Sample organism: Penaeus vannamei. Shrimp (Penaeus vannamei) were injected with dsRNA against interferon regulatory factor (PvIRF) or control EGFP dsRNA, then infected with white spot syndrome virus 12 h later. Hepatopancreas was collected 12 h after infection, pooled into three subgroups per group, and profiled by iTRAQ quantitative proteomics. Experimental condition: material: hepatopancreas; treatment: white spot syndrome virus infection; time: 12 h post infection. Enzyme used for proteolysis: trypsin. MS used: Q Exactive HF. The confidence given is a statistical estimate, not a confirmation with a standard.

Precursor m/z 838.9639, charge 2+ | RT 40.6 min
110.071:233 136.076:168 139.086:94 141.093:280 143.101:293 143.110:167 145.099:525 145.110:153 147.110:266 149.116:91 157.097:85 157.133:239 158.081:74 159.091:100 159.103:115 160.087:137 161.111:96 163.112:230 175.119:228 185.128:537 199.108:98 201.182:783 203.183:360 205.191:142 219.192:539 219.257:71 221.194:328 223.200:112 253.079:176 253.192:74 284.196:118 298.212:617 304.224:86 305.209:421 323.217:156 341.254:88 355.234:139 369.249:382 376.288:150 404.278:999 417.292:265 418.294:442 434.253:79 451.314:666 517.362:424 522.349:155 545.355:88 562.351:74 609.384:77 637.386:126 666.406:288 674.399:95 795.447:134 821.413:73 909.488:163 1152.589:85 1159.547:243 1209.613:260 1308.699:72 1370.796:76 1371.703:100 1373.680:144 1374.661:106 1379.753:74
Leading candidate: AILAVGGWNEGSAK[+304.2054]
Confidence: 99%
Modified residues: an iTRAQ 8-plex tag on K14 | Molecular formula: C68[13C]7H121N20[15N]O22 | Calculated monoisotopic mass: 1675.9200 Da | Intensity explained: 30% | Bond coverage: 11 of 13 | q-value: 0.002 | Precursor neutral mass: 1675.913 Da | Residues whose order the peaks leave open: A1-I2, G7-W8
Peak identities:
110.071 233 ?
136.076 168 ?
139.086 94 ?
141.093 280 ?
143.101 293 ?
143.110 167 ?
145.099 525 ?
145.110 153 ?
147.110 266 ?
149.116 91 ?
157.097 85 ?
157.133 239 a2
158.081 74 ?
159.091 100 imm. W
159.103 115 ?
160.087 137 ?
161.111 96 ?
163.112 230 ?
175.119 228 ?
185.128 537 b2
199.108 98 ?
201.182 783 ?
203.183 360 ?
205.191 142 ?
219.192 539 ?
219.257 71 ?
221.194 328 ?
223.200 112 ?
253.079 176 ?
253.192 74 ?
284.196 118 int LAV
298.212 617 b3
304.224 86 ?
305.209 421 intact tag
323.217 156 ?
341.254 88 a4
355.234 139 ?
369.249 382 b4
376.288 150 ?
404.278 999 ?
417.292 265 ?
418.294 442 ?
434.253 79 ?
451.314 666 y1
517.362 424 ?
522.349 155 y2
545.355 88 ?
562.351 74 ?
609.384 77 y3
637.386 126 ?
666.406 288 y4
674.399 95 ?
795.447 134 y5
821.413 73 ?
909.488 163 y6
1152.589 85 y8
1159.547 243 ?
1209.613 260 y9
1308.699 72 ?
1370.796 76 ?
1371.703 100 ?
1373.680 144 ?
1374.661 106 ?
1379.753 74 ?